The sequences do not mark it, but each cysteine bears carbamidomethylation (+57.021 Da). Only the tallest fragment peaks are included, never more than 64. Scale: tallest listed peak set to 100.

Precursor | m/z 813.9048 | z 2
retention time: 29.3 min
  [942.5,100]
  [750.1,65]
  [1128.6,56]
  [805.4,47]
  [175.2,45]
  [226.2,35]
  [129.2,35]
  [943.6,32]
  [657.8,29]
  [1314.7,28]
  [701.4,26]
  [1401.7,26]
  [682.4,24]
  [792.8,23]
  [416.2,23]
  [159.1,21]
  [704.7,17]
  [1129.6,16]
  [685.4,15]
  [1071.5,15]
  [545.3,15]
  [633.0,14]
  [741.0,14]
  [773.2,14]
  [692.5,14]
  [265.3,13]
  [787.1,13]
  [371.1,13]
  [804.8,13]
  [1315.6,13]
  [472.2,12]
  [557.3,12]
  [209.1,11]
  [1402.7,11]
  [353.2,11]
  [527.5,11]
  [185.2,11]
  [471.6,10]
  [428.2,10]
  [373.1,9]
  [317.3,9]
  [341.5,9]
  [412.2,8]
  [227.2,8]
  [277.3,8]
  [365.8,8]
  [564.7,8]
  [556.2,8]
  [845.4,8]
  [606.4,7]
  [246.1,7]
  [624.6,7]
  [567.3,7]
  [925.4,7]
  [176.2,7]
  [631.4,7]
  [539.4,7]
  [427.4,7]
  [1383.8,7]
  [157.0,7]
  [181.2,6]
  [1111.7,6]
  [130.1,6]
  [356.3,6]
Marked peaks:
157.0 y1-H2O
159.1 immonium W
175.2 y1
209.1 b2-NH3
226.2 b2
246.1 y2
317.3 y3
416.2 y4
527.5 y9-H2O++ or y5-H2O
539.4 b5-NH3
545.3 y5
564.7 y10++
606.4 b10++
657.8 y11++
682.4 y6
685.4 b6
692.5 y12-H2O++
701.4 y12++
741.0 y13-H2O++
750.1 y13++
804.8 prec-H2O++
845.4 y7
925.4 y8-NH3
942.5 y8
943.6 y8 iso1
1071.5 y9
1111.7 y10-NH3
1128.6 y10
1129.6 y10 iso1
1314.7 y11
1315.6 y11 iso1
1383.8 y12-H2O
1401.7 y12
1402.7 y12 iso1
Plausible peptides: {"KPSWGEPYHEVAAR": "confident, 99%"}
Calculated monoisotopic mass: 1625.7950 Da | Error: +0.0 ppm | Intensity explained: 67% | Bond coverage: 13 of 13 | Protein: Phosphoglycerate mutase (MSMEI_0944, I7G4H8) | Protein positions: 114-127 | Organism: Mycolicibacterium smegmatis | Residues the ladder does not order: none

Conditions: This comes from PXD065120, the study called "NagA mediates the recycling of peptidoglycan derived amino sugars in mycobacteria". Sampled organism(s): Mycolicibacterium smegmatis. Digestion of the proteins employed trypsin. The instrument used was Orbitrap Fusion. Fragments were measured at unit resolution, so match them within 0.5 m/z.